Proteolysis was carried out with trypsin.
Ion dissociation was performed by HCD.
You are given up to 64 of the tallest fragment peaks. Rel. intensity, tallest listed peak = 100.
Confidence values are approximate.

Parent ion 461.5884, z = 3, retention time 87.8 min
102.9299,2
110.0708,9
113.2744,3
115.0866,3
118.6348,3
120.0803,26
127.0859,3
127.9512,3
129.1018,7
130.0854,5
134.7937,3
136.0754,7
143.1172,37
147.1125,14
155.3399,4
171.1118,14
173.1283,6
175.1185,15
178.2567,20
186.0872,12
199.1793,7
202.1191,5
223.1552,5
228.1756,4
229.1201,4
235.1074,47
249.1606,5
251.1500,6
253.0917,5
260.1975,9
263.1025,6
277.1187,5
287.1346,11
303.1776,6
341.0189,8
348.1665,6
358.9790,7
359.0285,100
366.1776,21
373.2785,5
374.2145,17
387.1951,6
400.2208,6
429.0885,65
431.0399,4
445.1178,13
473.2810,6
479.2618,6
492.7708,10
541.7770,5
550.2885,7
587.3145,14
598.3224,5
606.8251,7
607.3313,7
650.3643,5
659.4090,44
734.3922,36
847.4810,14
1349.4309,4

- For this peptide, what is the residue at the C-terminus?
  R = arginine.

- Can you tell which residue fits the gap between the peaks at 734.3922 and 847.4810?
  Taking the difference yields 113.0888, in agreement with leucine or isoleucine (L/I), residue mass 113.0841.

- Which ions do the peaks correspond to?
  175.12 = y1; 303.18 = y2; 374.21 = y3; 473.28 = y4; 587.31 = y5; 734.39 = y6; 847.48 = y7; 492.77 = y8^2+; 550.29 = y9^2+; 606.83 = y10^2+; 171.11 = b2; 541.78 = y9-NH3^2+; 598.32 = y10-NH3^2+; 143.12 = a2; 366.18 = internal LDH; 479.26 = internal LDHI; 110.07 = H immonium; 120.08 = F immonium; 607.33 = y10^2+ M+1

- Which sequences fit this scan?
  #1 AVLDHIFNVAQR (prob. 0.99)

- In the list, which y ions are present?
  y1, y2, y3, y4, y5, y6, y7, y8, y9 and y10.